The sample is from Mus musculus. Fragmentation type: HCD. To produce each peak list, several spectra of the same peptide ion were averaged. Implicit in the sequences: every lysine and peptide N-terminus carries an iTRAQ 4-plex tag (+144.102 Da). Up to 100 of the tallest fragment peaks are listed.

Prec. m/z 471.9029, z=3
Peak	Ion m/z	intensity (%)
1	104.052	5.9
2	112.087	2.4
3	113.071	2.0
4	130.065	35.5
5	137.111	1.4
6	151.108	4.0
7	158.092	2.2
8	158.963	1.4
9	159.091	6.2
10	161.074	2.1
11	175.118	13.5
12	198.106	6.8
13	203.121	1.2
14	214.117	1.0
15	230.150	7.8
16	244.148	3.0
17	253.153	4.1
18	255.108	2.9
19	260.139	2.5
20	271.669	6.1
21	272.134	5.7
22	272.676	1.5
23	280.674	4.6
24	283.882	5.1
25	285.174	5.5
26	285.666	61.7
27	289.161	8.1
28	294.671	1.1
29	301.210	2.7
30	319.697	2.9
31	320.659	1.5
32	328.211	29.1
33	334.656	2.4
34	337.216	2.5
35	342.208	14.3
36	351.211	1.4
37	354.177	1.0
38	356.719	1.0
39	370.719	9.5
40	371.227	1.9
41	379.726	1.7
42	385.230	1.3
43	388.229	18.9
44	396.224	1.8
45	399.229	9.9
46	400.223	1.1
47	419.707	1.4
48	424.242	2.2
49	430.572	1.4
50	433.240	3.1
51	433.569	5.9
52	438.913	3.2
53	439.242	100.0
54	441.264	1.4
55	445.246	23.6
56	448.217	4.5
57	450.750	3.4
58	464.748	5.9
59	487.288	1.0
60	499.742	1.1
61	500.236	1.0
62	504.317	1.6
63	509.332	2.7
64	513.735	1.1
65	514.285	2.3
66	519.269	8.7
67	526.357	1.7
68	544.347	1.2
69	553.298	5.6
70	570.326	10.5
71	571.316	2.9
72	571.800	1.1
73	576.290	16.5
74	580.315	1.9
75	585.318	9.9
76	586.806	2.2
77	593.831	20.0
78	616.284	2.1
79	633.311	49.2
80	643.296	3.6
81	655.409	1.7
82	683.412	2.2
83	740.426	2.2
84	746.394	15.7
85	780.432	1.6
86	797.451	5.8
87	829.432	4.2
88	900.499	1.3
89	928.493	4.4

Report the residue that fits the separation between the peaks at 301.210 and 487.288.
The gap comes to 186.078. The residue that fits is tryptophan (W), residue mass 186.079.

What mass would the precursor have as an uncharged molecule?
1412.687 Da [(m/z − 1.00728) × 3].

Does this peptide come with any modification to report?
Yes, list phosphorylation on T3.

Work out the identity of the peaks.
imm M (104.052); imm R-NH3 (112.087); b1^2 (151.108); y1-NH3 (158.092); imm W (159.091); y1 (175.118); internal VN (214.117); b2^2 (244.148); y4^2 (260.139); y2-NH3 (272.134); b3-H3PO4^2 (285.666); y2 (289.161); b1 (301.210); b3^2 (334.656); b4-H3PO4^2 (342.208); b5-H3PO4^2 (370.719); b5-H3PO4^2+i (371.227); y3 (388.229); b6-H3PO4^2 (399.229); b5^2 (419.707); p-H3PO4^3 (439.242); b6^2 (448.217); b7-H3PO4^2 (464.748); b2 (487.288); b7^2 (513.735); b8-H3PO4^2 (514.285); y4 (519.269); b3-H3PO4 (570.326); y5 (576.290); y6-NH3 (616.284); y6 (633.311); b4-H3PO4 (683.412); b5-H3PO4 (740.426); y7 (746.394); b6-H3PO4 (797.451); y8-H3PO4 (829.432); b7-H3PO4 (928.493)

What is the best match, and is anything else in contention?
1. RWT[+79.9663]LGGMVNR (prob. 0.99)

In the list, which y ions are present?
y1, y2, y3, y4, y5, y6 and y7.

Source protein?
SH3 and PX domain-containing protein 2A (Sh3pxd2a, O89032), residues 254 to 263.

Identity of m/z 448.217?
The ion b6^2 accounts for m/z 448.217: the first 6 residues (RWTLGG), charge 2+.

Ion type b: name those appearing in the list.
b1, b2, b3, b5, b6 and b7.